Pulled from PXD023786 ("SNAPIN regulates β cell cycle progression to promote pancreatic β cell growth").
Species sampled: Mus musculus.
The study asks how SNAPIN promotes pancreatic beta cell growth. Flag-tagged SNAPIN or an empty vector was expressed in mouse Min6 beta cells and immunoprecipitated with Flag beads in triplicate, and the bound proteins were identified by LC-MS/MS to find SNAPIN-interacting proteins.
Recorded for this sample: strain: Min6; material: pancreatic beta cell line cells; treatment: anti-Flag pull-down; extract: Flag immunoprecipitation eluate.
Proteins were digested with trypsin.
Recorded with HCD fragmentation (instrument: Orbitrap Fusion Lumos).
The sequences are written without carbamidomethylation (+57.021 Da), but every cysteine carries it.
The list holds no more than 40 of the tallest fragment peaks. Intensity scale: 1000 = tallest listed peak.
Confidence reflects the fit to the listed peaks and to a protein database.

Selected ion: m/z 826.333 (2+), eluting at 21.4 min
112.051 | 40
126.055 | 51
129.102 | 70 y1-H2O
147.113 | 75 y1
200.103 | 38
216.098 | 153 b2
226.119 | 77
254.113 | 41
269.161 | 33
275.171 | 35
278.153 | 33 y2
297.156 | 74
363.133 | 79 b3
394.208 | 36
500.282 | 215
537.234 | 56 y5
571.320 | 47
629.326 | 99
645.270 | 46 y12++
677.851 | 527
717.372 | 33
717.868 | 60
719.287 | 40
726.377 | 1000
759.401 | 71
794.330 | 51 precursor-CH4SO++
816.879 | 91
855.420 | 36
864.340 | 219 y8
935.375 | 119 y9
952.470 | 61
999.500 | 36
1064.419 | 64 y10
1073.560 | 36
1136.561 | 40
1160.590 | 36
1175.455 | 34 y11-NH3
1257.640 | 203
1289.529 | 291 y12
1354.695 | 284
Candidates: {"SQM(+15.99)PQEAPDDSGDMK": "99%"}
Mods: oxidation on M3
Calculated monoisotopic mass: 1650.6502 Da
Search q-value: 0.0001
Protein: Ankycorbin (Rai14, Q9EP71)
Position in protein: 617-631
Neutral mass: 1650.651 Da
Stretches of unproven order: S1-Q2, P4-Q5, P8-D10, S11-D13